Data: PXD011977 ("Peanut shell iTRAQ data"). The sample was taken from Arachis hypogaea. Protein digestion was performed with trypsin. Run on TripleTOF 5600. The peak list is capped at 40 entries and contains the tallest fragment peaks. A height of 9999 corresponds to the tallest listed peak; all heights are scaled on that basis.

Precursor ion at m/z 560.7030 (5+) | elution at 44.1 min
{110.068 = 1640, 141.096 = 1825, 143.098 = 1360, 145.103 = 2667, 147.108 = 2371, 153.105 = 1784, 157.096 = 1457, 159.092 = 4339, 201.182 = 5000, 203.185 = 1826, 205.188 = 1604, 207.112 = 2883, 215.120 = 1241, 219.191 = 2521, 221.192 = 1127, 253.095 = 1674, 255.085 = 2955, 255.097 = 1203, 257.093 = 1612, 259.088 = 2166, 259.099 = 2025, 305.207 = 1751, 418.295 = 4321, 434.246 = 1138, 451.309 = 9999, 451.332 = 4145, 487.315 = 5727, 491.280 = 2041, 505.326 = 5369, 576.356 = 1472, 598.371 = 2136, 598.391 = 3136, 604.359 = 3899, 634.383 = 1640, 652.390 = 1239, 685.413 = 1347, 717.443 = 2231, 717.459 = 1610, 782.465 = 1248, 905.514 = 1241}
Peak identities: 451.31 y(1)+, 598.39 y(2)+, 685.41 y(3)+, 782.47 y(4)+, 418.30 b(1)+, 505.33 b(2)+, 652.39 b(3)+, 487.32 b(2)-H2O+, 634.38 b(3)-H2O+, 110.07 H immonium, 159.09 W immonium
Candidate: (itraq8)-LSFAN(deam)GAWVDHSLSLNPSFK(itraq8) - 65%; or (itraq8)-LSFANGAWVDHSLSLN(deam)PSFK(itraq8) - 5%
Measured neutral mass: 2798.479 Da